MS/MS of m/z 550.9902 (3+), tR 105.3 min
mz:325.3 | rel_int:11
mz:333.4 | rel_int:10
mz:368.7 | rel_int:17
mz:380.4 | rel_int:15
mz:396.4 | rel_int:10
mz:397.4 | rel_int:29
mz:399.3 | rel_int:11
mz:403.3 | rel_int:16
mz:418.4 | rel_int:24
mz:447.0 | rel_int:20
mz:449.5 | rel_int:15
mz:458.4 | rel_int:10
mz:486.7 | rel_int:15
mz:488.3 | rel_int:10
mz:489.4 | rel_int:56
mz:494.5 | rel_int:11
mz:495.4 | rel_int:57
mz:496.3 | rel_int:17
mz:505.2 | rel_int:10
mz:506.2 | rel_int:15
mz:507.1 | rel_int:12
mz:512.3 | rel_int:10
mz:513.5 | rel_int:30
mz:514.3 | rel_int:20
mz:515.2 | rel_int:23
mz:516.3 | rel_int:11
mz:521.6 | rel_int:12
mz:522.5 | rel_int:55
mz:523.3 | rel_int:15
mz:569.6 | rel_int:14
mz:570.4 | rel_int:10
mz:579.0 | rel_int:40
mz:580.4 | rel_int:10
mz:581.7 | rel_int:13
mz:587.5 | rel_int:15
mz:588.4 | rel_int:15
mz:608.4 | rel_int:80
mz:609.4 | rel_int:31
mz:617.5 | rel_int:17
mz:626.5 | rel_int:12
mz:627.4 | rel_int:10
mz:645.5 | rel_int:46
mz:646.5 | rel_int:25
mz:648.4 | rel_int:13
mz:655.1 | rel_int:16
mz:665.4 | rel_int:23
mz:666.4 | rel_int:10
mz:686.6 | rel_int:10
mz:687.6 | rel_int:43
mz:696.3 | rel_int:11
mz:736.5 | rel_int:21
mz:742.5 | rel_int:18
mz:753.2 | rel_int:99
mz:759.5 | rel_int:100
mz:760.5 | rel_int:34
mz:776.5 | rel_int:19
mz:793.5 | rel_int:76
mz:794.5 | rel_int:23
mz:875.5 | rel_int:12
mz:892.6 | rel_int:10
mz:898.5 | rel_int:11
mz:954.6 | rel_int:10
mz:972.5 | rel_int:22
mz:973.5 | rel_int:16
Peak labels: {"y4+": 418.4, "y5+ +A": 489.4, "y6+ +V": 588.4, "y7+ +G": 645.5, "y8+ +N": 759.5, "y10++ +GV": 458.4, "y12++ +GA": 522.5, "y13++ +I": 579.0, "b3+ +PNI": 325.3, "b5+ +AV": 495.4, "b6+ +I": 608.4, "b7+ +G": 665.4, "b8+ +A": 736.5, "b9+ +G": 793.5, "b9++": 397.4, "b10+ +V": 892.6, "b10++": 447.0, "b14++": 617.5, "b17++ +SAI": 753.2, "y8-NH3+": 742.5, "b7-NH3+": 648.4, "b16-H2O++": 687.6, "a6+": 580.4, "b5+ isotope": 496.3, "b6+ isotope": 609.4, "y7+ isotope": 646.5, "b7+ isotope": 666.4, "y8+ isotope": 760.5, "b9+ isotope": 794.5}
Proposed peptide: PNIAVIGAGVNGVASAIK
Match confidence: almost certain
Molecular formula: C73H127N21O22 | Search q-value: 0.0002 | From protein: D-amino acid oxidase 2, isoform A (Daao2, Q9VM80) | Protein positions: 2-19 | Observed mass: 1649.949 Da

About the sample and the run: The sample comes from Drosophila melanogaster. Sample details: material: whole larvae; genotype: act-Gal4, Gal80ts > UAS-Ihog-RFP; treatment: RFP-Trap pull-down of Ihog-RFP; time: 18 h transgene expression; extract: RFP-Trap immunoprecipitate. The proteins underwent trypsin digestion. Fragmentation by CID; spectra measured on LTQ Orbitrap Velos. Low-resolution MS/MS; allow 0.5 m/z on fragment masses.